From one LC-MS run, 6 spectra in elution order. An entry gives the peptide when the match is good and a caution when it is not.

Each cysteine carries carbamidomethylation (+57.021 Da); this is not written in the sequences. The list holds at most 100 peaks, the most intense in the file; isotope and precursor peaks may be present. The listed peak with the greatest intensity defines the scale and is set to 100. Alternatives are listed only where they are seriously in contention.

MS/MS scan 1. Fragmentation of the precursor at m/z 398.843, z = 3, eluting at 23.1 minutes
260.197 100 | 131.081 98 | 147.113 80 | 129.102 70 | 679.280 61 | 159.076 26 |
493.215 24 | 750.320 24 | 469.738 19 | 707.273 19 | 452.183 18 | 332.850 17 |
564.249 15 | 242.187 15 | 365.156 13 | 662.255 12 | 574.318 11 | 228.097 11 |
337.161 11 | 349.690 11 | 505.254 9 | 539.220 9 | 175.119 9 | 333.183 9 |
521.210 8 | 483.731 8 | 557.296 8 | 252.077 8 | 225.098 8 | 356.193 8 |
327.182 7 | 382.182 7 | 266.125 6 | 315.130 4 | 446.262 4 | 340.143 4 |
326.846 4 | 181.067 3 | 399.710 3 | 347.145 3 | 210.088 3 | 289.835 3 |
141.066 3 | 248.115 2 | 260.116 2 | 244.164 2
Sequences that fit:
  SAS(+79.97)ASHQADIK (confidence 65%)
  SASAS(+79.97)HQADIK (confidence 30%)
Annotation for the first candidate: 260.197 y2, 131.081 a2, 147.113 y1, 129.102 y1-18, 159.076 b2, 469.738 y9-98(2+), 242.187 y2-18, 574.318 y5, 228.097 b3-98, 337.161 HQA internal, 505.254 y10-98(2+), 557.296 y5-17, 225.098 SH internal, 356.193 y6(2+), 266.125 HQ internal, 315.130 QAD internal, 446.262 y4, 141.066 b2-18

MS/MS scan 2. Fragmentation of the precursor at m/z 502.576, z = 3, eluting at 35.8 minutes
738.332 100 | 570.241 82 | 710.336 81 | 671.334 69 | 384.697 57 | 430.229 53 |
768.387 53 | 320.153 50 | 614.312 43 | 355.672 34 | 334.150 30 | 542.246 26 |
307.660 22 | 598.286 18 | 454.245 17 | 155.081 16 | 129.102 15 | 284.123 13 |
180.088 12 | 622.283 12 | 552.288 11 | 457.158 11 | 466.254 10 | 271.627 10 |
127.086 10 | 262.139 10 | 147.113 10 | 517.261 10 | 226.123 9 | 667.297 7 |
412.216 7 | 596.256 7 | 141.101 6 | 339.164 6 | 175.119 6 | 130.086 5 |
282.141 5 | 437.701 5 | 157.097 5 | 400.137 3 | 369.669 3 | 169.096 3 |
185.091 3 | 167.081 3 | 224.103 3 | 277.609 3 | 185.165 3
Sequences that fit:
  Y(+79.97)RGLPAPGPSPADK (confidence 99%)
Chemical formula: C64H101N18O22P
Explained intensity: 79%
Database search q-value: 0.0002
Annotation: 738.332 b6, 570.241 b4, 710.336 a6, 671.334 y7, 384.697 y8(2+), 430.229 y4, 768.387 y8, 614.312 y6, 334.150 b5(2+), 542.246 a4, 307.660 y6(2+), 155.081 PG internal, 129.102 y1-18, 284.123 PAD internal, 457.158 b3, 127.086 PG-28 internal, 262.139 y2, 147.113 y1, 517.261 y5, 667.297 b5, 412.216 y4-18, 141.101 PA-28 internal, 339.164 PGPS internal, 130.086 y1-17, 437.701 b8-18(2+), 157.097 PS-28 internal, 400.137 b2, 369.669 b6(2+), 169.096 PA internal, 185.091 PS internal, 167.081 PS-18 internal

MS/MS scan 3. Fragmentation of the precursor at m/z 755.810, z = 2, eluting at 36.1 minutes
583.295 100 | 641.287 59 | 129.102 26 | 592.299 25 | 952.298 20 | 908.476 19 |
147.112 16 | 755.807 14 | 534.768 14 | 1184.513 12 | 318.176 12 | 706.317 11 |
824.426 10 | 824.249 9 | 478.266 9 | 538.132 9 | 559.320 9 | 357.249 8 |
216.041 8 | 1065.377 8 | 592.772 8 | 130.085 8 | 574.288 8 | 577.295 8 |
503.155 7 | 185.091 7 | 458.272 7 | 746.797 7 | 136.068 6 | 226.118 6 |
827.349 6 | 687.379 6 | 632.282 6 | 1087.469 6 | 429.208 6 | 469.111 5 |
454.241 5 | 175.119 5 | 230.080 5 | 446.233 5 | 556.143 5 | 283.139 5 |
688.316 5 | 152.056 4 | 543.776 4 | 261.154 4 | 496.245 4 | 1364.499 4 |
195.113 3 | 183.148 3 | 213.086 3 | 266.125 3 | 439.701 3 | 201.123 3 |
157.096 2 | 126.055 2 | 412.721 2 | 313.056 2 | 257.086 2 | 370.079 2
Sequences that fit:
  (-17.03)-QGGY(+79.97)SMHQLQGNK (confidence 99%)
Chemical formula: C60H92N19O23PS
Explained intensity: 33%
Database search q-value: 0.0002
Annotation: 129.102 y1-18, 952.298 b8, 147.112 y1, 755.807 parent(2+), 318.176 y3, 824.426 y7, 824.249 b7, 538.132 b5-18, 559.320 y5, 216.041 Imm-Y(ph), 1065.377 b9, 130.085 y1-17, 746.797 parent-18(2+), 687.379 y6, 429.208 y4-17, 469.111 b4, 446.233 y4, 556.143 b5, 261.154 y2, 1364.499 b12, 412.721 y7(2+)

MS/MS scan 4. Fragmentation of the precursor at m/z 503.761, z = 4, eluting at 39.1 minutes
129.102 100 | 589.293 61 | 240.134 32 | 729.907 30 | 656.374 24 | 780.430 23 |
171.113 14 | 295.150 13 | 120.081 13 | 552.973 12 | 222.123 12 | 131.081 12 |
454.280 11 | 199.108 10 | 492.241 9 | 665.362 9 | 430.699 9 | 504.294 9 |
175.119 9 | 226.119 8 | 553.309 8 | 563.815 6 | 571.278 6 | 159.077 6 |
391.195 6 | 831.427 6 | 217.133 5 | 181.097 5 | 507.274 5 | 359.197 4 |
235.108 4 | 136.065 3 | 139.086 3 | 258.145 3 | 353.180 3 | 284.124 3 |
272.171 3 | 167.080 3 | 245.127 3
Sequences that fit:
  EKPTFGKLS(+79.97)INKPTSER (confidence 99%)
Chemical formula: C85H143N24O30P
Explained intensity: 55%
Annotation: 589.293 y5, 240.134 b2-18, 729.907 y13-98(2+), 656.374 y12-98(2+), 780.430 y14-98(2+), 171.113 PT-28 internal, 295.150 y5(2+), 120.081 Imm-F, 199.108 PT internal, 492.241 y4, 175.119 y1, 563.815 y10-98(2+), 571.278 y5-18, 391.195 y3, 831.427 y7, 181.097 PT-18 internal, 507.274 y9-98(2+), 359.197 y6(2+), 258.145 b2

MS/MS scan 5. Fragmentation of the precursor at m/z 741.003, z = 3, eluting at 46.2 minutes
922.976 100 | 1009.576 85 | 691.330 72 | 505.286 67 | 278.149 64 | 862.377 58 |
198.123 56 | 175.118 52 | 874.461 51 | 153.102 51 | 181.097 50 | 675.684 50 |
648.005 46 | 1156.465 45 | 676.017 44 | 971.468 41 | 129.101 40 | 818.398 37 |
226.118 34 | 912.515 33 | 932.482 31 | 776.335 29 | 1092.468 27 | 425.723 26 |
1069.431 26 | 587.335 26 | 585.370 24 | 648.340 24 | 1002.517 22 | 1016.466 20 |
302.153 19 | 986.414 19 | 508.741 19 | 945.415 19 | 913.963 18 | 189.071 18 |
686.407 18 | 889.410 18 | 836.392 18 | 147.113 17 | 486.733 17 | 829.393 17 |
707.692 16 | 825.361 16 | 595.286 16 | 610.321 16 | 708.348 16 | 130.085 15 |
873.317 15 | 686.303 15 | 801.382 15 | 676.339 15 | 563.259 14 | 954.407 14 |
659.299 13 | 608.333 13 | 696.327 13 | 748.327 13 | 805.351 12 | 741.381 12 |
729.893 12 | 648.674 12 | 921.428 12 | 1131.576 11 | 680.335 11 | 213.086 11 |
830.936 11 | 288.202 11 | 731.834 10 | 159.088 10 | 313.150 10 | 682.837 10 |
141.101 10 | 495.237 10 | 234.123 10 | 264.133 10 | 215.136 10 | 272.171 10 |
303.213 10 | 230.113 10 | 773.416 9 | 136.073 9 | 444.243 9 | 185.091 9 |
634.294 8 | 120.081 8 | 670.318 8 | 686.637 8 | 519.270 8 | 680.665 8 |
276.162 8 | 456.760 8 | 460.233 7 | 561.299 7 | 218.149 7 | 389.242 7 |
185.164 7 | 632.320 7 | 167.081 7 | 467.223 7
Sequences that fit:
  T(+79.97)PPSTTVGSHS(+79.97)PPETPVLTR (confidence 85%)
  T(+79.97)PPSTTVGS(+79.97)HSPPETPVLTR (confidence 10%)
Chemical formula: C89H147N25O37P2
Explained intensity: 30%
Annotation for the first candidate: 922.976 y18-98(2+), 1009.576 y9, 505.286 y9(2+), 278.149 b3-98, 175.118 y1, 874.461 y17-98(2+), 181.097 b2-98, 912.515 y8, 585.370 y5, 686.407 y6, 829.393 y15(2+), 708.348 parent-98(3+), 608.333 y11-98(2+), 729.893 y14-98(2+), 830.936 y16-98(2+), 680.665 y19(3+), 276.162 y2, 456.760 y8(2+), 389.242 y3

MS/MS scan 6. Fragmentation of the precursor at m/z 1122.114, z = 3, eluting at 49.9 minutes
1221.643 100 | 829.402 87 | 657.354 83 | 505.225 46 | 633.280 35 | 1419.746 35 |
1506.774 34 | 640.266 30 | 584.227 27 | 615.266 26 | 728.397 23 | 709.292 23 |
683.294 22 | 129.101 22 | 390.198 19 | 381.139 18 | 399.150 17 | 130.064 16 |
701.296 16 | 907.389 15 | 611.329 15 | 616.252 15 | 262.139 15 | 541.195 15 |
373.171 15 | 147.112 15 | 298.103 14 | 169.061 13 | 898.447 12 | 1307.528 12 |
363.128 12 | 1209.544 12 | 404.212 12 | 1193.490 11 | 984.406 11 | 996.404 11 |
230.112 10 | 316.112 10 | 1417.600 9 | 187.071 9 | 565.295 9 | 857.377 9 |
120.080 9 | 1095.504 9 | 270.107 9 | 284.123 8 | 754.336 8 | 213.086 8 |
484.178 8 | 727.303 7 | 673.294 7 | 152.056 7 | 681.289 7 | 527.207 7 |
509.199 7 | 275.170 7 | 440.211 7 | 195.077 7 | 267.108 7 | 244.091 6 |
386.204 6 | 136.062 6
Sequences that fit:
  EGETQGVAFEHESPADFQNS(+79.97)QS(+79.97)PVQDQDK (confidence 70%)
  EGETQGVAFEHES(+79.97)PADFQNSQS(+79.97)PVQDQDK (confidence 15%)
Annotation for the first candidate: 829.402 y7, 505.225 y4, 633.280 y5, 584.227 b6-18, 615.266 y5-18, 683.294 b7-18, 129.101 y1-18, 390.198 y3, 399.150 b4-18, 907.389 b17-18(2+), 616.252 y5-17, 262.139 y2, 373.171 y3-17, 147.112 y1, 298.103 b3-18, 169.061 b2-18, 1307.528 y11-98, 1193.490 y10-98, 996.404 y8, 230.112 TQ internal, 316.112 b3, 187.071 b2, 120.080 Imm-F, 284.123 PAD internal, 754.336 b8-18, 673.294 PADFQN internal, 527.207 b5-18, 440.211 PVQD internal, 267.108 EH internal, 244.091 QD internal, 386.204 TQGV internal

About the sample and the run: Material from Homo sapiens was analysed. Sample conditions: material: cancer cell line. Digestion: trypsin. Note that the instrument was Q Exactive Plus.